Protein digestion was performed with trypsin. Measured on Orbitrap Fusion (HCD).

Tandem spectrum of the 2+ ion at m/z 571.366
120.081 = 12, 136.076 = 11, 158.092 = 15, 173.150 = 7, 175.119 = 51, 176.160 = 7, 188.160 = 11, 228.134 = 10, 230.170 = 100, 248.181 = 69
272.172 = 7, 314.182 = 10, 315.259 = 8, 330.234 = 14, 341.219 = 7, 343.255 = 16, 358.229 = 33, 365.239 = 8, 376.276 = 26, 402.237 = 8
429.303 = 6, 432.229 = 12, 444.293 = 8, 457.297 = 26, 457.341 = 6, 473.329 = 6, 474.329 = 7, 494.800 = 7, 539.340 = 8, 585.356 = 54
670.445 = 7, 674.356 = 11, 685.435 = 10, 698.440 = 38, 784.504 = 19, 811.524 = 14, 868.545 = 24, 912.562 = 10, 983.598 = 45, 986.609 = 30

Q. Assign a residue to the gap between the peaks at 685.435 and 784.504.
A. Delta = 99.069; match: valine (V) (residue mass 99.068).

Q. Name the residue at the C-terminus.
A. Arginine, symbol R.

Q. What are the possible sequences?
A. (+229.16)-QVQLLGVR (very strong)

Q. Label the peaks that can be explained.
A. 175.119 [y1+ +R], 444.293 [y4+ +LGV], 685.435 [y6+ +QL], 784.504 [y7+ +V], 358.229 [b1+ +(+229.16)-Q], 457.297 [b2+ +V], 585.356 [b3+ +Q], 698.440 [b4+ +L], 811.524 [b5+ +L], 868.545 [b6+ +G], 158.092 [y1-NH3+], 314.182 [y3-NH3+], 330.234 [a1+], 429.303 [a2+], 670.445 [a4+], 228.134 [int VQ], 341.219 [int VQL], 230.170 [cleaved tag]

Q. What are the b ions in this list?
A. b1, b2, b3, b4, b5 and b6.